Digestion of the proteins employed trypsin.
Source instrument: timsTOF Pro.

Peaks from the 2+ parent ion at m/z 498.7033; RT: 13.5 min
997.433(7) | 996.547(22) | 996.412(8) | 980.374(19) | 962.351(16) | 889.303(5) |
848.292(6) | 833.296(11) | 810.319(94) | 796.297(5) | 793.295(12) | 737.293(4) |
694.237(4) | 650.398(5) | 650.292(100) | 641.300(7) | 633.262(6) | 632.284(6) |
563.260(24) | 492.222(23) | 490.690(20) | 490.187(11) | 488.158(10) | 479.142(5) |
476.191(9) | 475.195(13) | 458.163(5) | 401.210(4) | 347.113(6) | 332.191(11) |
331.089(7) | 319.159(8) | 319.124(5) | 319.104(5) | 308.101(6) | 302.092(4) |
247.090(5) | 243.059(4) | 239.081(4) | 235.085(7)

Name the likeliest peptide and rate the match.
  WC(+57.02)SAC(+57.02)GQK (very strong, 99%)

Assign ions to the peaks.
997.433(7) unassigned | 996.547(22) unassigned | 996.412(8) unassigned | 980.374(19) unassigned | 962.351(16) unassigned | 889.303(5) unassigned |
848.292(6) unassigned | 833.296(11) unassigned | 810.319(94) y7 | 796.297(5) unassigned | 793.295(12) y7-NH3 | 737.293(4) unassigned |
694.237(4) unassigned | 650.398(5) unassigned | 650.292(100) y6 | 641.300(7) unassigned | 633.262(6) y6-NH3 | 632.284(6) y6-H2O |
563.260(24) y5 | 492.222(23) y4 | 490.690(20) unassigned | 490.187(11) parent-NH3^2+ | 488.158(10) unassigned | 479.142(5) unassigned |
476.191(9) unassigned | 475.195(13) y4-NH3 | 458.163(5) unassigned | 401.210(4) unassigned | 347.113(6) b2 | 332.191(11) y3 |
331.089(7) unassigned | 319.159(8) unassigned | 319.124(5) a2 | 319.104(5) int(C(+57.02)SA) | 308.101(6) unassigned | 302.092(4) unassigned |
247.090(5) unassigned | 243.059(4) unassigned | 239.081(4) unassigned | 235.085(7) unassigned